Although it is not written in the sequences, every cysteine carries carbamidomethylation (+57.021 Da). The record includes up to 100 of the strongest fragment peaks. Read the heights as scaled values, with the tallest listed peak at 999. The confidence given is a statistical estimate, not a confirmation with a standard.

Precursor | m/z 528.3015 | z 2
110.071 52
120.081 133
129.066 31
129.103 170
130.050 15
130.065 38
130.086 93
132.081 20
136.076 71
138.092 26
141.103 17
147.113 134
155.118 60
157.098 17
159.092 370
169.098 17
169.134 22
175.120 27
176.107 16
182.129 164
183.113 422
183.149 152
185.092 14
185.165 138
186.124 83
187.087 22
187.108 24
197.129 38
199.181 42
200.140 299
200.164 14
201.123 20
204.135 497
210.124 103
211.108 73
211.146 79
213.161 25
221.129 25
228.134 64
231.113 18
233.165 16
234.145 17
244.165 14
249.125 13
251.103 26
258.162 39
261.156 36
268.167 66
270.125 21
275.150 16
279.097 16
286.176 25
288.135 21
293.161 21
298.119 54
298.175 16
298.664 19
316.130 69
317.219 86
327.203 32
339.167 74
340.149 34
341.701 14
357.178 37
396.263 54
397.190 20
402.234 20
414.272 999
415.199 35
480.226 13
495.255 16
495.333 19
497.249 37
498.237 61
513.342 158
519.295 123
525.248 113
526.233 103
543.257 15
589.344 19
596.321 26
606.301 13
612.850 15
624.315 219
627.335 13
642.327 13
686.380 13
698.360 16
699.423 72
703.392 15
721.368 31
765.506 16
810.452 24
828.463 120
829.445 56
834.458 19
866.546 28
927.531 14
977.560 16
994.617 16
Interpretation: QVEWVPIGK
Probability: 90%
Competing matches: none
Chemical formula: C50H78N12O13
Matched intensity: 69%
Backbone bonds with an ion: 8 of 8
Species: Bombyx mori
Residues the ladder does not order: none
Marked peaks:
129.103  y1-H2O
130.086  y1-NH3
147.113  y1
159.092  imm W
169.134  VP-CO internal
183.149  PI-CO internal
186.124  y2-H2O
187.108  y2-NH3
197.129  VP internal
200.140  a2
204.135  y2
210.124  b2-H2O
211.108  b2-NH3
211.146  PI internal
228.134  b2
268.167  PIG internal
288.135  EW-CO internal
298.119  EW-H2O internal
316.130  EW internal
317.219  y3
339.167  b3-H2O
340.149  b3-NH3
341.701  y6-NH3(2+)
357.178  b3
396.263  y4-H2O
397.190  VEW-H2O internal
414.272  y4
415.199  VEW internal
513.342  y5
519.295  precursor-H2O(2+)
525.248  b4-H2O
526.233  b4-NH3
543.257  b4
624.315  b5-H2O
642.327  b5
699.423  y6
721.368  b6-H2O
810.452  y7-H2O
828.463  y7
834.458  b7-H2O
927.531  y8

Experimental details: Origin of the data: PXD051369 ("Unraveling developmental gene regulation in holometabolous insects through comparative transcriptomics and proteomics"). Biological source: Bombyx mori. Conditions of this sample: material: whole animal; time: pupa, day 3 post-pupation; stage: pupa. Digestion protease: trypsin. The peptide ions were fragmented by HCD; the mass spectrometer was Orbitrap Exploris 480.